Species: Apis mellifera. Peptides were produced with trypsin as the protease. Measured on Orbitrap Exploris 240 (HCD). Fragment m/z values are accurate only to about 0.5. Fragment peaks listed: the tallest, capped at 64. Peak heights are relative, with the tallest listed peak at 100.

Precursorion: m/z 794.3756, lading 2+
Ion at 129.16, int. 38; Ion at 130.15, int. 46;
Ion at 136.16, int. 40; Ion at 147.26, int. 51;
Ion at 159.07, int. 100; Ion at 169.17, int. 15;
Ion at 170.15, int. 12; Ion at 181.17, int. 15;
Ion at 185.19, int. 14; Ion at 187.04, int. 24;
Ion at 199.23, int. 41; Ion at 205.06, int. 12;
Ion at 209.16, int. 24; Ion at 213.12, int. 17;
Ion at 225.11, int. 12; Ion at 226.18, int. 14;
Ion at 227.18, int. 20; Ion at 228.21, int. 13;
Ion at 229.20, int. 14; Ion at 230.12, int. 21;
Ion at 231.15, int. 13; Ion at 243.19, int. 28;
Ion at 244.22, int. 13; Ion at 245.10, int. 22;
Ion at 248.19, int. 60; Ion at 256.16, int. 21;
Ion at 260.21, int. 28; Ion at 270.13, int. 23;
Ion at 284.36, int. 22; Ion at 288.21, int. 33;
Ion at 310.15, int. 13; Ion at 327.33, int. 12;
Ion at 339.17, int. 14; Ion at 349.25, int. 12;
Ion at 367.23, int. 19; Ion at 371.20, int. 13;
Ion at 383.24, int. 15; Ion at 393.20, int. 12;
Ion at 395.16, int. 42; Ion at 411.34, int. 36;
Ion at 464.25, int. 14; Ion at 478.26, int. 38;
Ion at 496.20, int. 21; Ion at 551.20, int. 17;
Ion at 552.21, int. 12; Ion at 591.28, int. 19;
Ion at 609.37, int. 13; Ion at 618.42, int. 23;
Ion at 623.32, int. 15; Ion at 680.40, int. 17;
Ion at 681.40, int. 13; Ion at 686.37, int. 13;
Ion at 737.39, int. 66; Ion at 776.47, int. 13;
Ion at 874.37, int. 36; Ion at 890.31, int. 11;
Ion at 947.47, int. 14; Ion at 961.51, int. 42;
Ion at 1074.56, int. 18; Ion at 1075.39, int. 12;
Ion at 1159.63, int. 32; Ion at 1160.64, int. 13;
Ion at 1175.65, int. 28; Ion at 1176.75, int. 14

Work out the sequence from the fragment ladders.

The precursor, m/z 794.3756 with charge state 2+, has neutral mass 1586.737 Da.

y ions in order from the C-terminus, measured from water plus a proton (19.018):
y1 147.26: +128.24 = K/Q
y2 248.19: +100.93 = T
y3 411.34: +163.15 = Y
y5 623.32: +211.98 = a gap that fits D + P, or L/I + V (order open)
y6 680.40: +57.08 = G
y7 737.39: +56.99 = G
y8 874.37: +136.98 = H
y9 961.51: +87.14 = S
y10 1074.56: +113.05 = L/I
y11 1175.65: +101.09 = T
Taking the last y ion from MH+ leaves 412.09 = an unresolved gap

Reading, N- to C-terminus: [412.09]TLSHGG[211.98]YT(K/Q) (unresolved stretches are given as masses). L = Leu or Ile.

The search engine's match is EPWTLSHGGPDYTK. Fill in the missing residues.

EPW accounts for the 412.09 gap (calc. 412.175).
PD accounts for the 211.98 gap (calc. 212.080).
Total: 1586.737 Da calculated, 1586.737 Da from the precursor.

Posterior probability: 99%
Marked peaks: {"y1": 147.26, "y2": 248.19, "y3": 411.34, "y5": 623.32, "y6": 680.40, "y7": 737.39, "y8": 874.37, "y9": 961.51, "y10": 1074.56, "y11": 1175.65, "b2": 227.18, "y1-H2O": 129.16, "y1-NH3": 130.15, "b2-H2O": 209.16, "b3-H2O": 395.16, "b4-H2O": 496.20, "b5-H2O": 609.37, "b9-H2O": 947.47, "b11-H2O": 1159.63, "a2": 199.23, "a6": 686.37, "imm. Y": 136.16, "imm. W": 159.07, "y10 M+1": 1075.39, "b11-H2O M+1": 1160.64, "y11 M+1": 1176.75}